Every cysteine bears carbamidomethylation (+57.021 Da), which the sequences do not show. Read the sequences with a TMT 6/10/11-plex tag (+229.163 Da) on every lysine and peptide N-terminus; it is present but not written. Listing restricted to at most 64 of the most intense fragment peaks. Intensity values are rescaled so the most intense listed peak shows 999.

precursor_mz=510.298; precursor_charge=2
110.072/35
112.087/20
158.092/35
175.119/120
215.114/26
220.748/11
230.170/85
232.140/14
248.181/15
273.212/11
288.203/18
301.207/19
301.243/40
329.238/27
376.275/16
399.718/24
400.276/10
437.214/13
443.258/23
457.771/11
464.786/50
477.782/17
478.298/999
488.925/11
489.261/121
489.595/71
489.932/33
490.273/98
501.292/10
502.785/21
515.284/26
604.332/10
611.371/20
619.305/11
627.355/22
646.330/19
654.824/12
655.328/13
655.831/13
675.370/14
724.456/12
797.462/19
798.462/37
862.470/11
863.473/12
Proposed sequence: VAGM(ox)ALGR (fairly confident)
Mods: oxidation on M4 | Molecular formula: C40[13C]4H79N12[15N]O12S | Calculated mass: 1018.5796 Da | Explained intensity: 65% | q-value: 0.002 | Source protein: MEMO1 family protein DQK91_09800 (amrB, A0A6P1ZI51) | Protein's organism: Oceanidesulfovibrio marinus | Order not fixed by the main ion series: G3-M4
Annotation:
175.119,y1
232.140,y2
329.238,b1
400.276,b2
604.332,b4
675.370,b5
158.092,y1-NH3
215.114,y2-NH3
627.355,y7-CH4SO
611.371,b5-CH4SO
724.456,b6-CH4SO
301.243,a1
478.298,precursor-CH4SO++
501.292,precursor-H2O++
112.087,imm R-NH3
230.170,cleaved tag

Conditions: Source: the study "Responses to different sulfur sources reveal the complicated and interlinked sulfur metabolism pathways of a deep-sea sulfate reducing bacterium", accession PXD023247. The sample comes from Oceanidesulfovibrio marinus. Recorded for this sample: run type: fraction series; strain: CS1; material: cells. Protease used: trypsin. Spectra were recorded on Q Exactive Plus using HCD fragmentation.